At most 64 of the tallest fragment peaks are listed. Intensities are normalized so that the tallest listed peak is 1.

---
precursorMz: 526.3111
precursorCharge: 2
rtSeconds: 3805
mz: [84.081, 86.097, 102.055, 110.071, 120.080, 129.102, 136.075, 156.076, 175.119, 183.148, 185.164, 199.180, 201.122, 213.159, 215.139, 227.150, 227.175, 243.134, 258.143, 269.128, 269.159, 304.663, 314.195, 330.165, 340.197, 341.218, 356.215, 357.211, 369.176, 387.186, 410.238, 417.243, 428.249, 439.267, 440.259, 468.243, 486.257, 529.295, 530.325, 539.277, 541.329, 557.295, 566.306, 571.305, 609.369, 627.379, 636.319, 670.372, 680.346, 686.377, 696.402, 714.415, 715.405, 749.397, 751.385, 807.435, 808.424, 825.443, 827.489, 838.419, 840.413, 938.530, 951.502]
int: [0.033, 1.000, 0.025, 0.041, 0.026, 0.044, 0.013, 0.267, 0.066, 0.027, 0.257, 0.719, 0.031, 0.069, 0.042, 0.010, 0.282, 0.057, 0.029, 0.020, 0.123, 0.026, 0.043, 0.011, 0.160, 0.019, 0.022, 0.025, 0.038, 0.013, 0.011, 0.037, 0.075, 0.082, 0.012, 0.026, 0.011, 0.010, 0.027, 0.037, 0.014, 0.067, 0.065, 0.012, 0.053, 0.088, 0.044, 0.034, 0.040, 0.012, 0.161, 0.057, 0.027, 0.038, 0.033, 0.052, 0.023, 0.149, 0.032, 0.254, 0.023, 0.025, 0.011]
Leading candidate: LLESGLVAIH (almost certain)
PTMs: none; Elemental formula: C48H82N12O14; Matched intensity: 71%; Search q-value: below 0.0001; Protein match: Stress-induced-phosphoprotein 1 (100119701, A0A7M7G5E0); Protein positions: 540-549
Peaks accounted for:
86.10 → L/I immonium
199.18 → a2
227.18 → b2
156.08 → y1
185.16 → internal LV-CO
696.40 → y7
340.20 → y3
825.44 → y8
269.16 → y2
439.27 → y4
213.16 → internal LV
243.13 → internal LE
609.37 → y6
807.44 → y8-H2O
215.14 → internal LE-CO
110.07 → H immonium
258.14 → internal SGL
938.53 → y9
102.06 → E immonium
357.21 → internal SGLV
356.22 → b3
341.22 → internal GLVA
387.19 → internal LESG
330.17 → internal LES
Probably co-isolated: KFNM[Oxidation]VIISPILER (3+), giving y1 175.12, y3 417.24, y4 530.33, y5 627.38, b5 636.32, y6 714.42, b6 749.40

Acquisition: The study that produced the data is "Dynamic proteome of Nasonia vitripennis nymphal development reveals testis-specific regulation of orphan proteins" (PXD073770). The sample was taken from Nasonia vitripennis. The protease here was trypsin. The instrument used was Q Exactive HF.